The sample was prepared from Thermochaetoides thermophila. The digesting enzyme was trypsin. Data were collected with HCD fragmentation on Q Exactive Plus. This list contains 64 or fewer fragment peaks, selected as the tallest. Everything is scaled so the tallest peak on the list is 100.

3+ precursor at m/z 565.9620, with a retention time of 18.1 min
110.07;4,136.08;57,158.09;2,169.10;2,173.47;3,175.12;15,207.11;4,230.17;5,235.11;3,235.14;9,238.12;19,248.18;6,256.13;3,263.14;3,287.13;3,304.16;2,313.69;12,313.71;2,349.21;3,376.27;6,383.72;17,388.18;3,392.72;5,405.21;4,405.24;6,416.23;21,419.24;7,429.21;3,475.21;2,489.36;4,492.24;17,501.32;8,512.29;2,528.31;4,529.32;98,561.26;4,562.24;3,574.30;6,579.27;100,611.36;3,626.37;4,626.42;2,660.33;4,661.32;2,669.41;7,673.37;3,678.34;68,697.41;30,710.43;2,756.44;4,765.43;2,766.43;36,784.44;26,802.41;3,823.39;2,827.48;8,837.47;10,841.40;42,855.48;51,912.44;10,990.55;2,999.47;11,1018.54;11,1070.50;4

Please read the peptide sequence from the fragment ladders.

Precursor m/z 565.9620, charge 3+, neutral mass 1694.864 Da.

Take water plus a proton (19.018) as the start and read the y series from the C-terminus:
y1 175.12: +156.10 = R
y2 304.16: +129.04 = E
y3 405.21: +101.05 = T
y4 492.24: +87.03 = S
y5 579.27: +87.03 = S
y6 678.34: +99.07 = V
y7 841.40: +163.06 = Y
y8 912.44: +71.04 = A
y9 999.47: +87.03 = S
y10 1070.50: +71.03 = A
How far from the last y ion to MH+? 625.37 = unidentified residues

The b series goes from the N-terminus, and its starting value is a proton (1.007):
b(n) 416.23: +415.22 = a gap (could be W, or A + D, or E + G, after taking off the terminal +229.16, in either order)
b(n) 529.32: +113.09 = L/I
b(n) 626.37: +97.05 = P
b(n) 697.41: +71.04 = A
b(n) 784.44: +87.03 = S
b(n) 855.48: +71.04 = A
b(n) 1018.54: +163.06 = Y

From these steps alone: [gap 415.22]LPASAYVSSTER. Leu and Ile weigh the same, so both are written L.

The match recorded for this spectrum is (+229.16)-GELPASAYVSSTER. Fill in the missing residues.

(+229.16)-GE accounts for the 415.22 gap (calc. 415.227).
Calculated mass 1694.868 Da; observed 1694.864 Da.

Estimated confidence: 99%
Annotation:
mz,ion
579.27,y5
529.32,b3
678.34,y6
136.08,immonium Y
855.48,b7
841.40,y7
766.43,b6-H2O
697.41,b5
784.44,b6
416.23,b2
238.12,internal PAS-H2O
492.24,y4
175.12,y1
999.47,y9
1018.54,b8
912.44,y8
837.47,b7-H2O
235.14,internal YV-CO
501.32,a3
827.48,a7
669.41,a5
230.17,whole tag
756.44,a6
561.26,y5-H2O
405.21,y3
207.11,internal AY-CO
626.37,b4
1070.50,y10
660.33,y6-H2O
388.18,y3-NH3
287.13,y2-NH3
256.13,internal PAS
235.11,internal AY
562.24,y5-NH3
263.14,internal YV
169.10,internal PA
158.09,y1-NH3
990.55,a8
475.21,y4-NH3
823.39,y7-H2O
304.16,y2